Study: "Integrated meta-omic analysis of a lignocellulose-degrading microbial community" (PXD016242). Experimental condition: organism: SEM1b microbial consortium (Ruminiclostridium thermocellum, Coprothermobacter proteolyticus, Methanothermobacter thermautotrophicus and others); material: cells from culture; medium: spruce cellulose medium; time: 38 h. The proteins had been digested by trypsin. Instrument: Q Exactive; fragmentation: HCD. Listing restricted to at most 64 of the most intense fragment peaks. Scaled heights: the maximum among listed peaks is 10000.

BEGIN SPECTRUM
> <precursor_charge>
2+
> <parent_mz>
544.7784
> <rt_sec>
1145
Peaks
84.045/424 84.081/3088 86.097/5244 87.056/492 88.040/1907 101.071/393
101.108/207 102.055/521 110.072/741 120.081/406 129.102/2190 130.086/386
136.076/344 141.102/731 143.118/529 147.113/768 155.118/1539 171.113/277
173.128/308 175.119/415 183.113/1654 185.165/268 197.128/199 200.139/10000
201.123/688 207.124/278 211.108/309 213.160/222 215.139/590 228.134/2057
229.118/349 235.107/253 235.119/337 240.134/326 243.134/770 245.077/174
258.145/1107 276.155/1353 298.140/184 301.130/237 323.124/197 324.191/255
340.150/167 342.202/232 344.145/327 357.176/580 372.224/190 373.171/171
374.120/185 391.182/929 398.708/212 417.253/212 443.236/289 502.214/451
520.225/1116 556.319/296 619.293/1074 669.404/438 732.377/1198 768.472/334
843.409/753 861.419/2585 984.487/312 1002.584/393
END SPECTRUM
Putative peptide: NIELVEDEK
Estimated probability: 0.99
Formula: C46H77N11O19; Calculated mass: 1087.5397 Da; Intensity explained: 78%; Backbone bonds with an ion: 7 of 8; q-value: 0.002; Species: Acetivibrio thermocellus; Observed mass: 1087.542 Da; Termini: one end was not made by the enzyme; Residues the ladder does not order: N1-I2
Ions assigned: 147.113 y1 | 276.155 y2 | 391.182 y3 | 520.225 y4 | 619.293 y5 | 732.377 y6 | 861.419 y7 | 228.134 b2 | 357.176 b3 | 129.102 y1-H2O | 130.086 y1-NH3 | 258.145 y2-H2O | 373.171 y3-H2O | 502.214 y4-H2O | 843.409 y7-H2O | 211.108 b2-NH3 | 340.150 b3-NH3 | 87.056 a1 | 200.139 a2 | 185.165 internal LV-CO | 201.123 internal VE-CO | 213.160 internal LV | 215.139 internal IE-CO | 229.118 internal VE | 243.134 internal IE | 245.077 internal ED | 324.191 internal ELV-H2O | 342.202 internal ELV | 344.145 internal VED | 374.120 internal EDE | 84.045 Imm-E-H2O | 84.081 Imm-K-NH3 | 86.097 Imm-L/I | 88.040 Imm-D | 101.108 Imm-K | 102.055 Imm-E